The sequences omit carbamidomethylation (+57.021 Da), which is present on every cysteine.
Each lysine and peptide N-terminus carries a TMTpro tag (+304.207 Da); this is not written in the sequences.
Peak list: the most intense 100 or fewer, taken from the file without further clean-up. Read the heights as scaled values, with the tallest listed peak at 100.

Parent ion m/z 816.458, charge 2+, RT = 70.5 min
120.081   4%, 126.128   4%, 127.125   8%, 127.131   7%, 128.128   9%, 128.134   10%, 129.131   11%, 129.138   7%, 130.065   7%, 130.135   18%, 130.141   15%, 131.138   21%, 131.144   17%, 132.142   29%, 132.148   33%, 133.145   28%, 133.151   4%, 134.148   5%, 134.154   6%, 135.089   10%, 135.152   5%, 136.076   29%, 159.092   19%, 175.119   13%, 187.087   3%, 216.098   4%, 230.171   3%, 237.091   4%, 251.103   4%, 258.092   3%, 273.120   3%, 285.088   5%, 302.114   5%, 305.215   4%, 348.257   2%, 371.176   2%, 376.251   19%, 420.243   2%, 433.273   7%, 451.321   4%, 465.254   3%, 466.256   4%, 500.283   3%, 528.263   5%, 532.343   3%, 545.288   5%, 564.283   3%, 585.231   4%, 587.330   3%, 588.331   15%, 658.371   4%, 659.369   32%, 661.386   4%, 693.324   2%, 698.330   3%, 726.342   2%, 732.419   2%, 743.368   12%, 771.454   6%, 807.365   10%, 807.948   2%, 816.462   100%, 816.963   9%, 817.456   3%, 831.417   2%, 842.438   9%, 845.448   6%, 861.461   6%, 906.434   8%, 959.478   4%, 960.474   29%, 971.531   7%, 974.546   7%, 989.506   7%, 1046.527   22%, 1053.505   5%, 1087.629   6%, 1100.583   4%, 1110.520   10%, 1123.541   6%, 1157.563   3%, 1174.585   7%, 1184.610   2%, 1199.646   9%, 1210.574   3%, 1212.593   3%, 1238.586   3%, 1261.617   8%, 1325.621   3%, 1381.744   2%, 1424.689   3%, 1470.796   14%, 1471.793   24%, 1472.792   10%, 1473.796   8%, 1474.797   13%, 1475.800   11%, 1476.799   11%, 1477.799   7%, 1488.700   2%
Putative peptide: QVEAELLPCLR (0.99)
Elemental formula: C65[13C]7H123N17[15N]2O21S
Monoisotopic mass: 1630.9037 Da
Bond coverage: 8 of 10
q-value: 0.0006
Protein match: Aflatoxin B1 aldehyde reductase member 2 (Akr7a2, Q8CG76)
Position in protein: 214-224
Taxon: Mus musculus
Measured neutral mass: 1630.901 Da
Order taken from the database: P8-L10
Ions assigned: 126.128: reporter ion | 127.125: reporter ion | 127.131: reporter ion | 128.128: reporter ion | 128.134: reporter ion | 129.131: reporter ion | 129.138: reporter ion | 130.135: reporter ion | 130.141: reporter ion | 131.138: reporter ion | 131.144: reporter ion | 132.142: reporter ion | 132.148: reporter ion | 133.145: reporter ion | 133.151: reporter ion | 134.148: reporter ion | 134.154: reporter ion | 135.152: reporter ion | 175.119: y1 | 305.215: tag ion | 433.273: b1 | 528.263: y4-NH3 | 532.343: b2 | 545.288: y4 | 658.371: y5 | 661.386: b3 | 732.419: b4 | 771.454: y6 | 807.948: precursor-NH3^2 | 816.462: precursor^2 | 816.963: precursor^2 13C | 861.461: b5 | 971.531: y8 | 974.546: b6 | 1087.629: b7 | 1100.583: y9 | 1199.646: y10

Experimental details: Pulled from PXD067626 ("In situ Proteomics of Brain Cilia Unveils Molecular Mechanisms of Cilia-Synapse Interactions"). Biological source: Mus musculus. Sample details: extract: streptavidin-enriched biotinylated proteins; fraction: fraction 5. Enzyme used for proteolysis: trypsin. The fragmentation method was HCD.